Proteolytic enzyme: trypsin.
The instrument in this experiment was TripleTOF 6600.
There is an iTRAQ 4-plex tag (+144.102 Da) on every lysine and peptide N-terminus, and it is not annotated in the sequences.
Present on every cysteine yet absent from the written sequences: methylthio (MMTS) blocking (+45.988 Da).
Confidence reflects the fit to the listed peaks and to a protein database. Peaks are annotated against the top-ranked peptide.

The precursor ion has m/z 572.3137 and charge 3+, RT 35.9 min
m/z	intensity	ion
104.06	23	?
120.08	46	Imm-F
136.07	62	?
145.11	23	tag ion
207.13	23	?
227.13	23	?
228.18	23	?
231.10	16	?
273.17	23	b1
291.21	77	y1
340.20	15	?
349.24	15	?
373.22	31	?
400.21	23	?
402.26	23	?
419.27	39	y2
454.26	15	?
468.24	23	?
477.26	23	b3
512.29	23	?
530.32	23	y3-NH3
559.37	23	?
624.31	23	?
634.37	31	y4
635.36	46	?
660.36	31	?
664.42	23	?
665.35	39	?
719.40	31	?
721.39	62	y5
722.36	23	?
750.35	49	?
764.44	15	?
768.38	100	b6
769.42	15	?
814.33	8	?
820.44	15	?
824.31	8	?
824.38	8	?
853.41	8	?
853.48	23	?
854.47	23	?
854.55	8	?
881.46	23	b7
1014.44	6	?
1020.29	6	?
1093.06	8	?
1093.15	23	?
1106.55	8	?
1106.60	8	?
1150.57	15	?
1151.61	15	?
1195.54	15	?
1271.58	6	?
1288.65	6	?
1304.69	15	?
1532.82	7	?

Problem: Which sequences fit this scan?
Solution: QFGFSGLLSSQQK - 0.99

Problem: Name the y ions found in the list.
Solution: y1, y2, y4 and y5.

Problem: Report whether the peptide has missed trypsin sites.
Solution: Count: 0.

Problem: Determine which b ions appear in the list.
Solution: b1, b3, b6 and b7.